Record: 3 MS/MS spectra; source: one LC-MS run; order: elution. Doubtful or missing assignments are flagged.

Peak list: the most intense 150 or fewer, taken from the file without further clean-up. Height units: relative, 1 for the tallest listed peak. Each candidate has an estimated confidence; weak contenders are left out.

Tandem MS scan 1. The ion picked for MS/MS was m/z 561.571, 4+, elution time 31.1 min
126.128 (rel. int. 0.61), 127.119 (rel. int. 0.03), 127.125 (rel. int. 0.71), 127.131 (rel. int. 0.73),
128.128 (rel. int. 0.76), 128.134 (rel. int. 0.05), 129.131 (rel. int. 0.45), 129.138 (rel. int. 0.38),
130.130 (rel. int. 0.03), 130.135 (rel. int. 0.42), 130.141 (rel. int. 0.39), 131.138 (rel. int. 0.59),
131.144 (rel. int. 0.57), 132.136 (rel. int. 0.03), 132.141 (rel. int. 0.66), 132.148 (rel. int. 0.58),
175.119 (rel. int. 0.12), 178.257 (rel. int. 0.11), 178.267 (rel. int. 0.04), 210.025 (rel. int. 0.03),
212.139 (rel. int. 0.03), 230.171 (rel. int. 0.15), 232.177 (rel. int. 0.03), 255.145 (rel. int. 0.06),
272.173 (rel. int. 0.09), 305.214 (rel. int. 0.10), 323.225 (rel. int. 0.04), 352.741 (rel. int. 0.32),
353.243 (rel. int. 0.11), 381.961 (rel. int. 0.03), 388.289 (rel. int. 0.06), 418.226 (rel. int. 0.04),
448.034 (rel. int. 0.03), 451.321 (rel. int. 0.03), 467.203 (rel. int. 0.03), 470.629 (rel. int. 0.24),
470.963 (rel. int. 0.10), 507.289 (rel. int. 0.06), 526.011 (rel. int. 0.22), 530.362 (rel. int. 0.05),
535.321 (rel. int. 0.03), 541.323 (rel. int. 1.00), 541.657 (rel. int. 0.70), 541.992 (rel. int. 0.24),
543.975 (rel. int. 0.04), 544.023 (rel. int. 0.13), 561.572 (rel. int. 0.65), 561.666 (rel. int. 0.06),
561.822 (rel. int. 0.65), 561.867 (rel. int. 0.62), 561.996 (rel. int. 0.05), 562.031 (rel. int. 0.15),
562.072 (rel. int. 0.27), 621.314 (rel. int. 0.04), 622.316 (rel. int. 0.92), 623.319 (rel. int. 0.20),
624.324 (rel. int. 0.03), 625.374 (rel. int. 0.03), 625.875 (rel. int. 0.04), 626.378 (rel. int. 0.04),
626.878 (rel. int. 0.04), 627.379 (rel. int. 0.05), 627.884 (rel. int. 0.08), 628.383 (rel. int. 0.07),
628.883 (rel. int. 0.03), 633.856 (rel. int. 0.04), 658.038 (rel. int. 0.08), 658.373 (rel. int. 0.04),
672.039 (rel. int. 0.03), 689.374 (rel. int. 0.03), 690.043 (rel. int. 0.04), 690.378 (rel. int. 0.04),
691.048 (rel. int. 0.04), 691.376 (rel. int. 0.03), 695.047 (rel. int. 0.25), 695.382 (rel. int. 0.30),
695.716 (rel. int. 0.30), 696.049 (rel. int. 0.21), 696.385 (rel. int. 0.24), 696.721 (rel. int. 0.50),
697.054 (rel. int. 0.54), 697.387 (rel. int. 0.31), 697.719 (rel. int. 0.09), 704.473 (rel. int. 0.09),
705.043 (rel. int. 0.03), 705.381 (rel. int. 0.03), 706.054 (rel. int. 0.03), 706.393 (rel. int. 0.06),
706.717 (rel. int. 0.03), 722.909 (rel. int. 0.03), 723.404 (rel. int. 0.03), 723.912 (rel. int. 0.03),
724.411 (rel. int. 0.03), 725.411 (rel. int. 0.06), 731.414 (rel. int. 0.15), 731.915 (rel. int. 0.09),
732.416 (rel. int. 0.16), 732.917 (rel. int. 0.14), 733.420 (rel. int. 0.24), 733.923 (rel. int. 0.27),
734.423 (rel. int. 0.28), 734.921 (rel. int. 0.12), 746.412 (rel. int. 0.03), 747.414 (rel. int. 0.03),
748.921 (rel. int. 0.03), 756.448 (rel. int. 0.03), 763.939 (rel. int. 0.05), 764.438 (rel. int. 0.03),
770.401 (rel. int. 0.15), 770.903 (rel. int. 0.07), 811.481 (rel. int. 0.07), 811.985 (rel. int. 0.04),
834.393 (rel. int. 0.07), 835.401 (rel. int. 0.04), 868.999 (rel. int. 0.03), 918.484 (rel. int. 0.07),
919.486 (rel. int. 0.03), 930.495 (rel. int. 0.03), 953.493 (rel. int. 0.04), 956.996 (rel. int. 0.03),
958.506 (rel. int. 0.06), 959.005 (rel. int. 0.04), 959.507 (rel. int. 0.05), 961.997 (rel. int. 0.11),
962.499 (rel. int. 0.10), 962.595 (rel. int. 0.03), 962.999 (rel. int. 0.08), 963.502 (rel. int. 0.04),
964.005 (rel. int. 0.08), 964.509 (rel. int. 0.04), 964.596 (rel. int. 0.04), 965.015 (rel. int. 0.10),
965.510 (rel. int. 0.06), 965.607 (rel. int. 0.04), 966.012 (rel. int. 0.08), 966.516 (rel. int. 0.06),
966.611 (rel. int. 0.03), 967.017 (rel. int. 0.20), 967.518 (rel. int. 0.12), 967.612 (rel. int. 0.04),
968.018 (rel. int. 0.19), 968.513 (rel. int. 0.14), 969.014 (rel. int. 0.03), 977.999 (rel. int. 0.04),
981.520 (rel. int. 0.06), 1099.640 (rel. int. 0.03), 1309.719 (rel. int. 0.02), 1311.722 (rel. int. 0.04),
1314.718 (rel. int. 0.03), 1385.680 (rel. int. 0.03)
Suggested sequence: [+304.2071]-W[+15.9949]DPDK[+304.2071]TGDK[+304.2071]PR (highly likely, 90%)
Chemical formula: C81[13C]21H162N20[15N]6O29
From protein: Succinate dehydrogenase [ubiquinone] iron-sulfur subunit, mitochondrial (Sdhb, Q9CQA3)
Taxon: Mus musculus
Identified fragments: 126.128 tag reporter | 127.119 tag reporter | 127.125 tag reporter | 127.131 tag reporter | 128.128 tag reporter | 128.134 tag reporter | 129.131 tag reporter | 129.138 tag reporter | 130.130 tag reporter | 130.135 tag reporter | 130.141 tag reporter | 131.138 tag reporter | 131.144 tag reporter | 132.136 tag reporter | 132.141 tag reporter | 132.148 tag reporter | 175.119 y1 | 255.145 y2-NH3 | 272.173 y2 | 305.214 tag ion | 352.741 y3^2 | 353.243 y3^2 M+1 | 470.629 y7^3 | 470.963 y7^3 M+1 | 507.289 b1 | 541.323 y9^3 | 541.657 y9^3 M+1 | 541.992 y9^3 M+2 | 561.572 precursor^4 | 561.822 precursor^4 M+1 | 622.316 b2 | 623.319 b2 M+1 | 624.324 b2 M+2 | 633.856 b5^2 | 658.038 b9^3 | 658.373 b9^3 M+1 | 704.473 y3 | 770.401 b8^2 | 770.903 b8^2 M+1 | 811.481 y9^2 | 811.985 y9^2 M+1 | 834.393 b4 | 835.401 b4 M+1 | 868.999 y10^2 | 918.484 internal-PDK[+304.2071]TGD | 919.486 internal-PDK[+304.2071]TGD M+1

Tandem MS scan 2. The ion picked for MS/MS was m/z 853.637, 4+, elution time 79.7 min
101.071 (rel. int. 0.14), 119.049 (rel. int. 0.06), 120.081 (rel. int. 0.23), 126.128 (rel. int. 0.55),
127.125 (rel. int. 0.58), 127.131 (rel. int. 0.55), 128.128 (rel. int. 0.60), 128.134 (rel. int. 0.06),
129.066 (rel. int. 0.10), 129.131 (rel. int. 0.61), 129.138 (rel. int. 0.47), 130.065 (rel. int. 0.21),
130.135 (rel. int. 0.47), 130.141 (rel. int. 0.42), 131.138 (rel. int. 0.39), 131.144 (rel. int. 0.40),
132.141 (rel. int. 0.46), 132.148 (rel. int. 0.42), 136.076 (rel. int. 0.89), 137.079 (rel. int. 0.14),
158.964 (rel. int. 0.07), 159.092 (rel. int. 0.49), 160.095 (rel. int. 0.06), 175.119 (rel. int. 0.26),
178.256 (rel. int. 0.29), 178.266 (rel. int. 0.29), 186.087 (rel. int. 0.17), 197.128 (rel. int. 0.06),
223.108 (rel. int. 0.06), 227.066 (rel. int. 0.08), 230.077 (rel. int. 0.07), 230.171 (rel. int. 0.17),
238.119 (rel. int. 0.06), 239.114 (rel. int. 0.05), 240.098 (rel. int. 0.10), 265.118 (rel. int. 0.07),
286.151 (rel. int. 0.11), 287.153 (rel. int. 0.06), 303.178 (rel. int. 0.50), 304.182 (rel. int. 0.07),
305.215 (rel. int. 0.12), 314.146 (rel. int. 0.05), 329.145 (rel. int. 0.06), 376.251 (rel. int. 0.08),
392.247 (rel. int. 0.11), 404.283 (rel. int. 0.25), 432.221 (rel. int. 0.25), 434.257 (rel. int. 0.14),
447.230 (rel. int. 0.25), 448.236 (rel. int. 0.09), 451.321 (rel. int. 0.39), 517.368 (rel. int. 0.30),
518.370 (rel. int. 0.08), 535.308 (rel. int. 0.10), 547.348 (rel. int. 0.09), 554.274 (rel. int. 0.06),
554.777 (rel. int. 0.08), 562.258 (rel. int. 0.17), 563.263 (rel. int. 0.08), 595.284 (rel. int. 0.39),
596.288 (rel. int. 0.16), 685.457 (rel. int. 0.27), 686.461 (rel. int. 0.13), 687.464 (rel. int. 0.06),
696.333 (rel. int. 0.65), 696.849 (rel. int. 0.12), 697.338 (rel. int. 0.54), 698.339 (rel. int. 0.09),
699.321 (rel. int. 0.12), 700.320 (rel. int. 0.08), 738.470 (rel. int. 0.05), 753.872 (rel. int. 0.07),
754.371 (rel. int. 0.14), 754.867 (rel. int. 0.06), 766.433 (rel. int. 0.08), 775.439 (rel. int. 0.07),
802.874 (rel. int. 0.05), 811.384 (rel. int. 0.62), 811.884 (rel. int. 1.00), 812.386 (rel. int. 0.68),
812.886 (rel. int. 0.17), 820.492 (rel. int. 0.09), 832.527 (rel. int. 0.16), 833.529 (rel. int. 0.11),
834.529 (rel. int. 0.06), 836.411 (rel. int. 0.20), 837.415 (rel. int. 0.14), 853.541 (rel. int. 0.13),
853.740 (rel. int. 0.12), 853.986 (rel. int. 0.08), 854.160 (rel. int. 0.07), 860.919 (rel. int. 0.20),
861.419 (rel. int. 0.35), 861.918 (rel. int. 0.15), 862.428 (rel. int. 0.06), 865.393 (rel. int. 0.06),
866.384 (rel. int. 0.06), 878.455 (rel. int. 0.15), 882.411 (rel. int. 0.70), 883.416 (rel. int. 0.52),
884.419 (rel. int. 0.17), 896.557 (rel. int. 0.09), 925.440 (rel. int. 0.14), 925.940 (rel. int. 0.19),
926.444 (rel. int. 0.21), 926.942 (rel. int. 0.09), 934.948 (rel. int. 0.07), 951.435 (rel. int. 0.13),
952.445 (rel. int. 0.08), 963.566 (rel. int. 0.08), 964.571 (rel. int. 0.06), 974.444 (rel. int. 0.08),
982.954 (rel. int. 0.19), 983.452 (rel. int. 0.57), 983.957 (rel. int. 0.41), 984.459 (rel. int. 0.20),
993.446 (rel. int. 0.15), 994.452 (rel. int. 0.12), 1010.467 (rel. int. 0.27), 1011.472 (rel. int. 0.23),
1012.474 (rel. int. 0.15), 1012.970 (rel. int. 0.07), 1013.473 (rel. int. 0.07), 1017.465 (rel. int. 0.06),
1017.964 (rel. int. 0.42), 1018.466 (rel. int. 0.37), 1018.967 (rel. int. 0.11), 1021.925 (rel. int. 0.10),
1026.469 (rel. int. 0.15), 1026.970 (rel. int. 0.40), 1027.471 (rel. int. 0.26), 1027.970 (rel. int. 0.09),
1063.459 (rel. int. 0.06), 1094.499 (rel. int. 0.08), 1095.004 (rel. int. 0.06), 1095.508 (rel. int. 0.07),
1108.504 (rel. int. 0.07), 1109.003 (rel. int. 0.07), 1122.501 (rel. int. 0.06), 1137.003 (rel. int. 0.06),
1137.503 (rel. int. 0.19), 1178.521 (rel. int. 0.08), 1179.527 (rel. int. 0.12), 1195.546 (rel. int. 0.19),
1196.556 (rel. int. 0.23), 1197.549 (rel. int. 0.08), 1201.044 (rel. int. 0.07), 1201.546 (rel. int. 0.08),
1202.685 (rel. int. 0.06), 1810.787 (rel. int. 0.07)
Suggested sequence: [+304.2071]-ETWDDRWVNDVEDSYGQ[+0.9840]QWTYEQR with an M+1 precursor (about even, 55%) / [+304.2071]-ETWDDRWVNDVEDSYGQQWTYEQR with an M+2 precursor (less likely, 25%)
The 1 Da shift has two readings: isotope or deamidation.
From protein: Sodium/potassium-transporting ATPase subunit alpha-1 (Atp1a1, Q8VDN2)
Taxon: Mus musculus
Identified fragments, taking the likeliest candidate: 101.071 immonium Q | 126.128 tag reporter | 127.125 tag reporter | 127.131 tag reporter | 128.128 tag reporter | 128.134 tag reporter | 129.131 tag reporter | 129.138 tag reporter | 130.135 tag reporter | 130.141 tag reporter | 131.138 tag reporter | 131.144 tag reporter | 132.141 tag reporter | 132.148 tag reporter | 136.076 immonium Y | 137.079 immonium Y M+1 | 159.092 immonium W | 160.095 immonium W M+1 | 175.119 y1 | 230.077 internal-ND | 265.118 internal-TY | 286.151 y2-NH3 | 303.178 y2 | 304.182 y2 M+1 | 305.215 tag ion | 329.145 internal-VND | 432.221 y3 | 434.257 b1 | 535.308 b2 | 554.274 b6^2 | 554.777 b6^2 M+1 | 595.284 y4 | 596.288 y4 M+1 | 696.333 y5 | 696.849 b8^2 | 697.338 y5 M+1 | 698.339 y5 M+2 | 753.872 b9^2 | 754.371 b9^2 M+1 | 754.867 b9^2 M+2 | 802.874 b10-NH3^2 | 811.384 b10^2 | 811.884 b10^2 M+1 | 812.386 b10^2 M+2 | 812.886 b10^2 M+3 | 836.411 b4 | 837.415 b4 M+1 | 860.919 b11^2 | 861.419 b11^2 M+1 | 861.918 b11^2 M+2 | 865.393 y6-NH3 | 882.411 y6 | 883.416 y6 M+1 | 884.419 y6 M+2 | 925.440 b12^2 | 925.940 b12^2 M+1 | 926.444 b12^2 M+2 | 926.942 b12^2 M+3 | 951.435 b5 | 952.445 b5 M+1 | 974.444 b13-NH3^2 | 982.954 b13^2 | 983.452 b13^2 M+1 | 983.957 b13^2 M+2 | 984.459 b13^2 M+3 | 993.446 y7-NH3 | 994.452 y7-NH3 M+1 | 1010.467 y7 | 1011.472 y7 M+1 | 1012.474 y7 M+2 | 1013.473 y7 M+3 | 1017.465 b14-H2O^2 | 1017.964 b14-NH3^2 | 1018.466 b14-NH3^2 M+1 | 1018.967 b14-NH3^2 M+2 | 1026.469 b14^2 | 1026.970 b14^2 M+1 | 1027.471 b14^2 M+2 | 1027.970 b14^2 M+3 | 1178.521 y9-H2O | 1179.527 y9-H2O M+1 | 1201.044 b17^2 | 1201.546 b17^2 M+1

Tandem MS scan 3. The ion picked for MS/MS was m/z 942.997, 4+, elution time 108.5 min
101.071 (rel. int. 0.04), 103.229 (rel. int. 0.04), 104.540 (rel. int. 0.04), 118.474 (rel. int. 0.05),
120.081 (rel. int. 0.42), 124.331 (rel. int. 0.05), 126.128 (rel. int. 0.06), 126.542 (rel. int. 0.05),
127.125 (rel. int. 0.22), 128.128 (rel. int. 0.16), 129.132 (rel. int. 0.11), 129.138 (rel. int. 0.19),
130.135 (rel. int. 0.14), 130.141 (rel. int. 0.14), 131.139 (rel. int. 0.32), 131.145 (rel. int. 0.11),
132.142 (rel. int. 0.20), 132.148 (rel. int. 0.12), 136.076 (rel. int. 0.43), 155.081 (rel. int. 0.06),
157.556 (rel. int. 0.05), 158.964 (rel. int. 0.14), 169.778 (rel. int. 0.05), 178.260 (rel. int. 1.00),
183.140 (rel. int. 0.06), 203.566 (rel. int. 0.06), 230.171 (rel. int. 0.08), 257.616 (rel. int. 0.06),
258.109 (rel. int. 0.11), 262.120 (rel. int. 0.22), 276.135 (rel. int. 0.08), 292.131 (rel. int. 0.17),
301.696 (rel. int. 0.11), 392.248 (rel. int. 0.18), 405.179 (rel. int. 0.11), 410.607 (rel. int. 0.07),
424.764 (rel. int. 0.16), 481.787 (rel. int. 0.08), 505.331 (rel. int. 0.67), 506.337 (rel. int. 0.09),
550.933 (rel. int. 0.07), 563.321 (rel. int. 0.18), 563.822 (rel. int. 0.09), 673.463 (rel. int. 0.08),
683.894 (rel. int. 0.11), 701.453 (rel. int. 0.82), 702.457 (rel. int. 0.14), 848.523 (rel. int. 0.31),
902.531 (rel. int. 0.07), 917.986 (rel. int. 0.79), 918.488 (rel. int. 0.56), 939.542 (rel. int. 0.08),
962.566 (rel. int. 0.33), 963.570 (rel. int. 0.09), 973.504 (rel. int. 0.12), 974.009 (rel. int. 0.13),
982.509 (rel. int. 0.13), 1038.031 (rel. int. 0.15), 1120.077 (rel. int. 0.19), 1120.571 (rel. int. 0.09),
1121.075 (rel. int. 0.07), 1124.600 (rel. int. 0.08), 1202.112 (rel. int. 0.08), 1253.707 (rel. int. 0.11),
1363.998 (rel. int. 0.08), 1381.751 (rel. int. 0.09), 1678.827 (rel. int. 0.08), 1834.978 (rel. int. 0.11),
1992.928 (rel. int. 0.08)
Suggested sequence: [+304.2071]-SIPVFNYQLYFQEPGVAEAELEK[+304.2071]NMSR with an M+1 precursor (highly likely, 90%)
Chemical formula: C159[13C]14H265N37[15N]4O50S
From protein: Bifunctional epoxide hydrolase 2 (Ephx2, P34914)
Taxon: Mus musculus
Identified fragments: 101.071 immonium Q | 120.081 immonium F | 126.128 tag reporter | 127.125 tag reporter | 128.128 tag reporter | 129.132 tag reporter | 129.138 tag reporter | 130.135 tag reporter | 130.141 tag reporter | 131.139 tag reporter | 131.145 tag reporter | 132.142 tag reporter | 132.148 tag reporter | 136.076 immonium Y | 155.081 internal-PG | 258.109 internal-QE | 262.120 internal-FN | 276.135 internal-FQ | 292.131 internal-YQ | 392.248 b1 | 405.179 internal-FQE | 505.331 b2 | 506.337 b2 M+1 | 673.463 a4 | 701.453 b4 | 702.457 b4 M+1 | 848.523 b5 | 917.986 y14^2 | 918.488 y14^2 M+1 | 939.542 y5 | 962.566 b6 | 963.570 b6 M+1 | 973.504 y15-H2O^2 | 974.009 y15-H2O^2 M+1 | 982.509 y15^2 | 1038.031 y16-NH3^2 | 1120.077 y17^2 | 1120.571 y17^2 M+1 | 1121.075 y17^2 M+2 | 1381.751 y9 | 1834.978 y14

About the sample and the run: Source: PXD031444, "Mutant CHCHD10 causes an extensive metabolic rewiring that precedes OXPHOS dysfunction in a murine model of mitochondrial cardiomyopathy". The sample was obtained from Mus musculus. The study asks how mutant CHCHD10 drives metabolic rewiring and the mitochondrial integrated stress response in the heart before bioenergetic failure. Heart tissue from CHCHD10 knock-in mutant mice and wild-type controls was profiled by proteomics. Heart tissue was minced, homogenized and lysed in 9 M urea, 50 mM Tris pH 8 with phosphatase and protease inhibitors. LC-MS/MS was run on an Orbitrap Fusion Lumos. Conditions of this sample: material: heart. Cleaved with trypsin. Which instrument and fragmentation? Orbitrap Fusion Lumos and HCD.